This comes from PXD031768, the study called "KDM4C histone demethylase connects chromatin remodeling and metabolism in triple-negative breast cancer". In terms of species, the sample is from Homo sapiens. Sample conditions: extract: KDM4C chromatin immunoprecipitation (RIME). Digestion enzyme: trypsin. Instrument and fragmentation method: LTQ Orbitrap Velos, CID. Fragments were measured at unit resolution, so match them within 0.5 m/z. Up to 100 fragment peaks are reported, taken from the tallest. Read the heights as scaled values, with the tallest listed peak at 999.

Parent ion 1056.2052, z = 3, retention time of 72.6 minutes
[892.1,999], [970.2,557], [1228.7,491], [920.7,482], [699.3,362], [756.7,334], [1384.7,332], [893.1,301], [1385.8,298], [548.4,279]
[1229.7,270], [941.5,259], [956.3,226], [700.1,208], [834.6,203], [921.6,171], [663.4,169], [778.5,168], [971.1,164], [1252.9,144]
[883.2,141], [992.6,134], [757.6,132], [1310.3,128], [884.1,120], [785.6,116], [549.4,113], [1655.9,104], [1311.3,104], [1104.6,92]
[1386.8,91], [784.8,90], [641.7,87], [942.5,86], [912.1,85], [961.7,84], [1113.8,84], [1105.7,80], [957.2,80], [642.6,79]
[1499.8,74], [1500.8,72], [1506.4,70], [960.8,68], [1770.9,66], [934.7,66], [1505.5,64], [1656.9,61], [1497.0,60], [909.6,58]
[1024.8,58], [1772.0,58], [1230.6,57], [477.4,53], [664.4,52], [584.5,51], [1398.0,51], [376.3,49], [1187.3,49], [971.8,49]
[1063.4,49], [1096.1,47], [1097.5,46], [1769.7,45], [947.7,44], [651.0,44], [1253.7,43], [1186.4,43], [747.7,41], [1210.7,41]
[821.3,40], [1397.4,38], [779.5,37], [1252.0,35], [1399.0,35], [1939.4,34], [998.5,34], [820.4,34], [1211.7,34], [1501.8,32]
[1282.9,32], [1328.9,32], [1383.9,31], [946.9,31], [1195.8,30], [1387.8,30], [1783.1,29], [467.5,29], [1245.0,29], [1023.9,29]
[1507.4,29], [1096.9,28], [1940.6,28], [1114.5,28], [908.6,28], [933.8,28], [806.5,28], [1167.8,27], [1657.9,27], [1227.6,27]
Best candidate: [+229.1629]-AFK[+229.1629]QYAN[+0.9840]DNGVDGVWTYDDATK[+229.1629] (35%); or [+229.1629]-AFK[+229.1629]QYANDN[+0.9840]GVDGVWTYDDATK[+229.1629] (30%); or [+229.1629]-AFK[+229.1629]Q[+0.9840]YANDNGVDGVWTYDDATK[+229.1629] (25%)
Positional isomers that this scan does not fully resolve.
Protein match: Immunoglobulin G-binding protein G (spg, P06654) | Protein positions: 325-346 | Organism: Streptococcus sp.
Fragment assignments under the best match:
- 376.3: y1
- 477.4: y2
- 548.4: y3
- 663.4: y4
- 778.5: y5
- 941.5: y6
- 1228.7: y8
- 1384.7: y10
- 1499.8: y11
- 1655.9: y13
- 956.3: y21^3+
- 467.5: b4^2+
- 1167.8: b6
- 584.5: b6^2+
- 1282.9: b7
- 699.3: b8^2+
- 756.7: b9^2+
- 784.8: b10^2+
- 834.6: b11^2+
- 892.1: b12^2+
- 920.7: b13^2+
- 970.2: b14^2+
- 1113.8: b16^2+
- 1252.9: b18^2+
- 1310.3: b19^2+
- 1210.7: y8-H2O
- 883.2: b12-H2O^2+
- 1104.6: b16-H2O^2+
- 549.4: y3 13C
- 779.5: y5 13C
- 942.5: y6 13C
- 1211.7: y8-H2O 13C
- 1229.7: y8 13C
- 1385.8: y10 13C
- 1500.8: y11 13C
- 1656.9: y13 13C